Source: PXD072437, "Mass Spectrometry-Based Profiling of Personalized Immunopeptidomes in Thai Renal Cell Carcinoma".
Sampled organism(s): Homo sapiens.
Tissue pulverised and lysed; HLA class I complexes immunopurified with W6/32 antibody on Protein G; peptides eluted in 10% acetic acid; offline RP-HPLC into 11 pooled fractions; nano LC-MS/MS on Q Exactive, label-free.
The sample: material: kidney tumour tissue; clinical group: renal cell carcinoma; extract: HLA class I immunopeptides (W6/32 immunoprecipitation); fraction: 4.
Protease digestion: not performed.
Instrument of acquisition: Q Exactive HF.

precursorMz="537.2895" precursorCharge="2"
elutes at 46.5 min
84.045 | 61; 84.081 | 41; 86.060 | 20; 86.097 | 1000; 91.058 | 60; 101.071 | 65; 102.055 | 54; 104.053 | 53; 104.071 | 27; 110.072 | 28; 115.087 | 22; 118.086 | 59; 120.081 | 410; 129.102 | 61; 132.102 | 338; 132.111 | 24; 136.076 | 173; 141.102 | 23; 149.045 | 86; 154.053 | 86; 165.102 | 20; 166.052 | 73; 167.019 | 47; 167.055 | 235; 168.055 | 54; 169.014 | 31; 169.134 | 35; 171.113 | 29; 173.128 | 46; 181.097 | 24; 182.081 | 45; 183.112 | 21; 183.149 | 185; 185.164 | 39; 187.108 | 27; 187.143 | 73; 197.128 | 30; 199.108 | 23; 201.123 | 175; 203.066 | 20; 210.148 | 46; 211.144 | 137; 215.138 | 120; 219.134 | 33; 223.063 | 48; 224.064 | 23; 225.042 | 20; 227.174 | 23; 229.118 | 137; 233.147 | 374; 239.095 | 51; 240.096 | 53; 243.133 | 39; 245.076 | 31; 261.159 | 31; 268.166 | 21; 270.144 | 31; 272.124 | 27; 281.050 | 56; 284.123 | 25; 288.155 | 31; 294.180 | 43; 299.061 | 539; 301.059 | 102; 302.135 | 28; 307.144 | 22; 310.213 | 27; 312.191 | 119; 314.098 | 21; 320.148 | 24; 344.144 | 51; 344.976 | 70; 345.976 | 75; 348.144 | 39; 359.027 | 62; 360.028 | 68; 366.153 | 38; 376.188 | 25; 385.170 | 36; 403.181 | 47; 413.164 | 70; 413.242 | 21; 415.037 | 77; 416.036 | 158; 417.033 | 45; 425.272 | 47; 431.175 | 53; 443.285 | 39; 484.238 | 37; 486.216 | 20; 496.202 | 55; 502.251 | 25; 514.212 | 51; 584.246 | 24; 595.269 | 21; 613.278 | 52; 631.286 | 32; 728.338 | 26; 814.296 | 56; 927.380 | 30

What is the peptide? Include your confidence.
VEDSVTPITL (0.99)

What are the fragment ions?
| m/z | ion |
|---|---|
| 84.045 | immonium E-H2O |
| 86.097 | immonium L/I |
| 102.055 | immonium E |
| 132.102 | y1 |
| 201.123 | a2 |
| 215.138 | y2-H2O |
| 229.118 | b2 |
| 233.147 | y2 |
| 270.144 | SVT-H2O internal |
| 284.123 | DSV-H2O internal |
| 288.155 | SVT internal |
| 294.180 | TPI-H2O internal |
| 302.135 | DSV internal |
| 312.191 | TPI internal |
| 344.144 | b3 |
| 403.181 | a4 |
| 413.164 | b4-H2O |
| 425.272 | y4-H2O |
| 431.175 | b4 |
| 443.285 | y4 |
| 613.278 | b6-H2O |
| 631.286 | b6 |
| 728.338 | b7 |

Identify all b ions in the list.
b2, b3, b4, b6 and b7.

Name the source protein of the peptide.
Integrin alpha-X (ITGAX, P20702), residues 723 to 732.